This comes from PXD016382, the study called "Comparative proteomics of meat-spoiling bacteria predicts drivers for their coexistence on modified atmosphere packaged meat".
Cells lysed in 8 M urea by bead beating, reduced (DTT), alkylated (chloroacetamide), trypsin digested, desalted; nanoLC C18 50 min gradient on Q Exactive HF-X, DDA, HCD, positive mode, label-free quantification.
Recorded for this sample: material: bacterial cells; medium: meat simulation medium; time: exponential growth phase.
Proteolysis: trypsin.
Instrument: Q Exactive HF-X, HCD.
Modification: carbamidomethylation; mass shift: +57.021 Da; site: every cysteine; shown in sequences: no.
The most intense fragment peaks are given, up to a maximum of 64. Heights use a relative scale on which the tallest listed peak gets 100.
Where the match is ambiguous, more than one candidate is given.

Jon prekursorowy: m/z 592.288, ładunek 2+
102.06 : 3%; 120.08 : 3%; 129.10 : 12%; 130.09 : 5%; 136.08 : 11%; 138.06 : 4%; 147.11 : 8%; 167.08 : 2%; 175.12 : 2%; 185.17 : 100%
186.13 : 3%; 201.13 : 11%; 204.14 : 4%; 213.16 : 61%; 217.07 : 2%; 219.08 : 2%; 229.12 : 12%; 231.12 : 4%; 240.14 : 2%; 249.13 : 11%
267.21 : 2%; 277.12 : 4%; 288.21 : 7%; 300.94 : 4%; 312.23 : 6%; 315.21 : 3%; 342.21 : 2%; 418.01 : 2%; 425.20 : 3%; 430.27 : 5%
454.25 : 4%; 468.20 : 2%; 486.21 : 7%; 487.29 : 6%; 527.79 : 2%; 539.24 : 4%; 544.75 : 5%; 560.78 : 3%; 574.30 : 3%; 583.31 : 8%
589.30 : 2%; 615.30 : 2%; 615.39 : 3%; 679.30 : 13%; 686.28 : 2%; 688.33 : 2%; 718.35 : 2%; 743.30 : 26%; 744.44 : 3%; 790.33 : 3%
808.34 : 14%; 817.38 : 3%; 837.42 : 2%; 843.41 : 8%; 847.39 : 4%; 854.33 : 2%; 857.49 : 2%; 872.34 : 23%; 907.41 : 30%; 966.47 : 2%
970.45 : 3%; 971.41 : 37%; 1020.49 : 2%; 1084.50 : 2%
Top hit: VIVEGM[Oxidation]NMM[Oxidation]K
Probability: 0.55
Alternative assignments: VIVEGM[Oxidation]NM[Oxidation]MK (prob. 0.40)
These differ only in where the modification sits.
Taxon: Carnobacterium maltaromaticum
Peak assignments for the leading candidate: 185.17: a2 | 213.16: b2 | 971.41: y8 | 743.30: y6 | 872.34: y7 | 808.34: y7-CH4SO | 679.30: y6-CH4SO | 129.10: y1-H2O | 229.12: internal VE | 201.13: internal VE-CO | 147.11: y1 | 486.21: y8^2+ | 312.23: b3 | 130.09: y1-NH3 | 539.24: y4 | 277.12: y2-NH3 | 102.06: imm(E) | 425.20: y3 | 686.28: y5 | 854.33: y7-H2O | 1020.49: y9-CH4SO | 342.21: internal IVE | 1084.50: y9